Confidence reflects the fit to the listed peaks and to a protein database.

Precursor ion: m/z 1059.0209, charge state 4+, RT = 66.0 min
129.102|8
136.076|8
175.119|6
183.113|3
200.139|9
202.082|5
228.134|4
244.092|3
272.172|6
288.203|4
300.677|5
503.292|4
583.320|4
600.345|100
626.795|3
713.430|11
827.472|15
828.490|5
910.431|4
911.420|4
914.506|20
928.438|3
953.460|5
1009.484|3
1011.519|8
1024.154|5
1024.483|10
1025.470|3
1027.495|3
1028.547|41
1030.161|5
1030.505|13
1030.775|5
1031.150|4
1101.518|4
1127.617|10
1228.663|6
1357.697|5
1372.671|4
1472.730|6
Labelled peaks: 175.12 y1 | 288.20 y2 | 503.29 y4 | 600.35 y5 | 300.68 y5^2+ | 713.43 y6 | 827.47 y7 | 914.51 y8 | 1028.55 y9 | 1127.62 y10 | 1228.66 y11 | 1357.70 y12 | 1472.73 y13 | 228.13 b2 | 928.44 b8 | 1027.50 b9 | 583.32 y5-NH3 | 1011.52 y9-NH3 | 910.43 b8-H2O | 626.80 b11-H2O^2+ | 200.14 a2 | 202.08 internal NS | 244.09 internal EN | 136.08 imm Y
Suggested sequence: QVKDN(+0.98)ENVVNEYSSELEKHQLYIDETVNSNIPTNLR (prob. 0.45); QVKDNEN(+0.98)VVNEYSSELEKHQLYIDETVNSNIPTNLR (prob. 0.35); Q(+0.98)VKDNENVVNEYSSELEKHQLYIDETVNSNIPTNLR (prob. 0.10)
Protein match: Fibrinogen beta chain (FGB, P02675) | Residues: 161-196 | Observed mass: 4232.054 Da

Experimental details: Sampled organism(s): Homo sapiens. The sample: material: ejaculated spermatozoa. Protease: trypsin. Note that fragmentation was by HCD.